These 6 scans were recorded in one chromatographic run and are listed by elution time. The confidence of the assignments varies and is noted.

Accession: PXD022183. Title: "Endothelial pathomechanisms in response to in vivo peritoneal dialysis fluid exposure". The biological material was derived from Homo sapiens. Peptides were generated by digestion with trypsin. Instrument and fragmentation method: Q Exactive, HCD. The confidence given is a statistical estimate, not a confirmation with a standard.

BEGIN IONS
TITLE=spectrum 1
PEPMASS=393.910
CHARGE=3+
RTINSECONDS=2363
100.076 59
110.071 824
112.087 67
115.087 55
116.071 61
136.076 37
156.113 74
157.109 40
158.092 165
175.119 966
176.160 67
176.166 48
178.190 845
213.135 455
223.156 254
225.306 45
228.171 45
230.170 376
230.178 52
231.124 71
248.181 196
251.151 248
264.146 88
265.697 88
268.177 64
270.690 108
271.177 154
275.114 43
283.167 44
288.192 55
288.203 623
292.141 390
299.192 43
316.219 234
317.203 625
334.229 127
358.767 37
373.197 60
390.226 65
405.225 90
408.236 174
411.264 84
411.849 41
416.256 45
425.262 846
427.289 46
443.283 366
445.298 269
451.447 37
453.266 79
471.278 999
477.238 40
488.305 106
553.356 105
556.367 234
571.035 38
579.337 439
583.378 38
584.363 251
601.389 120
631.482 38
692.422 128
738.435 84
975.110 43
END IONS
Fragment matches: -
Putative IDs: unassigned
Measured neutral mass: 1178.708 Da

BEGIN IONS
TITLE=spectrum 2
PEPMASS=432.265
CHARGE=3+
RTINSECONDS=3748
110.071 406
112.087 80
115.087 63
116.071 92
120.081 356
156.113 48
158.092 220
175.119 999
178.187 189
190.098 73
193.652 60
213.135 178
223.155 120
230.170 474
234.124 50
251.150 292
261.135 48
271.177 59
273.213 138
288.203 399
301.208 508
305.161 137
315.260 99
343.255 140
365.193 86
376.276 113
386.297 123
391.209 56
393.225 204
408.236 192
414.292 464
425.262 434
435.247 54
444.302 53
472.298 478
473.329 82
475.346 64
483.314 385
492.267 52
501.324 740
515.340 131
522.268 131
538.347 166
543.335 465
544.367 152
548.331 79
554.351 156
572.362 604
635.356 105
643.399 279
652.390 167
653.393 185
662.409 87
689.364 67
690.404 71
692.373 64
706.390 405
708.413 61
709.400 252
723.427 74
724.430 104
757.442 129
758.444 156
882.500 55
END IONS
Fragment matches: 175.119 y1, 288.203 y2, 425.262 y3, 213.135 y3^2, 538.347 y4, 652.390 y5, 723.427 y6, 301.208 b1, 414.292 b2, 501.324 b3, 572.362 b4, 643.399 b5, 757.442 b6, 158.092 y1-NH3, 271.177 y2-NH3, 408.236 y3-NH3, 483.314 b3-H2O, 554.351 b4-H2O, 273.213 a1, 386.297 a2, 473.329 a3, 544.367 a4, 223.155 internal-LH-CO, 251.150 internal-LH, 365.193 internal-NLH, 110.071 imm. H, 112.087 imm. R-NH3, 230.170 whole tag
Putative IDs:
#1 (+229.16)-AISAANLHLR [secure]
Intensity explained: 63% | Measured neutral mass: 1293.773 Da

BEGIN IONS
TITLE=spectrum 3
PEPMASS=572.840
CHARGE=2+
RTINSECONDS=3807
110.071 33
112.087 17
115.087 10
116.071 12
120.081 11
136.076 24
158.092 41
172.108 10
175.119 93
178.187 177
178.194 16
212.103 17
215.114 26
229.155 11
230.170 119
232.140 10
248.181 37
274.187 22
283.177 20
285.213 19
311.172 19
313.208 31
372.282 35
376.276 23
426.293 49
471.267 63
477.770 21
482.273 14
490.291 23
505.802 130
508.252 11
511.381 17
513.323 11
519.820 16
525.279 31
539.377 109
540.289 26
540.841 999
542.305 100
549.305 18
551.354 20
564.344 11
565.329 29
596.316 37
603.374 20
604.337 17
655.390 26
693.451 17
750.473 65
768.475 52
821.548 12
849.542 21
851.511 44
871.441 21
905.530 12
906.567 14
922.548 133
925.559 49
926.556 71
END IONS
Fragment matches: 175.119 y1, 232.140 y2, 542.305 y6, 655.390 y7, 768.475 y8, 490.291 b2, 603.374 b3, 158.092 y1-NH3, 215.114 y2-NH3, 525.279 y6-NH3, 426.293 b2-CH4SO, 539.377 b3-CH4SO, 693.451 b5-CH4SO, 750.473 b6-CH4SO, 849.542 b7-CH4SO, 906.567 b8-CH4SO, 540.841 parent-CH4SO^2, 112.087 imm. R-NH3, 230.170 whole tag
Putative IDs:
#1 (+229.16)-M(+15.99)LLPGGVGR [probable]
Intensity explained: 58% | Measured neutral mass: 1143.665 Da

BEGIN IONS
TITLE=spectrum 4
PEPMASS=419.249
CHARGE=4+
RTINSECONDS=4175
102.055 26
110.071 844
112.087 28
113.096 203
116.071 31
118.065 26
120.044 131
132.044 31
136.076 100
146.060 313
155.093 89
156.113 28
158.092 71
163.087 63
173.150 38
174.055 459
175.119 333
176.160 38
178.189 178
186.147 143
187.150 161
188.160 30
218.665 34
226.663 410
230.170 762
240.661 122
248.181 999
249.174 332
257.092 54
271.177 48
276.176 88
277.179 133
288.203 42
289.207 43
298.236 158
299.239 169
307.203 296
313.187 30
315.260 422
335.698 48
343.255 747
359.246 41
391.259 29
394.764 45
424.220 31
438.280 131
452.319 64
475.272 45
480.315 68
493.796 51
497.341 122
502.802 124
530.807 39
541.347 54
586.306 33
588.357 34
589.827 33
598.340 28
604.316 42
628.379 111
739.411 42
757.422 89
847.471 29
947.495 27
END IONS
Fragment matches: -
Putative IDs: not identified
Measured neutral mass: 1672.967 Da

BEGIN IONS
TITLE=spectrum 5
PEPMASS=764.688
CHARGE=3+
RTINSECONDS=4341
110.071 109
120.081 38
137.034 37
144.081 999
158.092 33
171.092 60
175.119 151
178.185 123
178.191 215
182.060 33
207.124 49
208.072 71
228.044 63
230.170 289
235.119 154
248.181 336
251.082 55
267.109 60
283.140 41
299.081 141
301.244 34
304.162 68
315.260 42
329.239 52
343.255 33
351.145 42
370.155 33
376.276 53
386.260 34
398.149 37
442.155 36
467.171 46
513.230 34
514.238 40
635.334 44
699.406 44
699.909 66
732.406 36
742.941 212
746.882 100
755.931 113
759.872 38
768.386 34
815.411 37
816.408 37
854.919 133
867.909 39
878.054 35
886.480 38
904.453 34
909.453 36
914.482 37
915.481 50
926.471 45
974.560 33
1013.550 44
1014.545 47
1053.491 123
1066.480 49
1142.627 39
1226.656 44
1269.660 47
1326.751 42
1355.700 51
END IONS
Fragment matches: -
Putative IDs: unassigned
Measured neutral mass: 2291.042 Da

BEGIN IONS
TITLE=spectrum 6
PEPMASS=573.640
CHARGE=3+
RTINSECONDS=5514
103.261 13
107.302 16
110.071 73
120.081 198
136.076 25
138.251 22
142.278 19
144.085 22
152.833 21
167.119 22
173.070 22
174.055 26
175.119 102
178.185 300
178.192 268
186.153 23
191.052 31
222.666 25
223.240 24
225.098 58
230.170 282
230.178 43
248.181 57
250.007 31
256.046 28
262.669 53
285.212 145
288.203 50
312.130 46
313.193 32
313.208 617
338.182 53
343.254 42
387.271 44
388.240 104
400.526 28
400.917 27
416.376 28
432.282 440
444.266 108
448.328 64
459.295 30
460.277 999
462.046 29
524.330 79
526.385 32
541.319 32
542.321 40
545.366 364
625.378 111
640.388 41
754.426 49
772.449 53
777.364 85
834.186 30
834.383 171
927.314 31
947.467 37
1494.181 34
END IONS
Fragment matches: -
Putative IDs: no confident match
Measured neutral mass: 1717.898 Da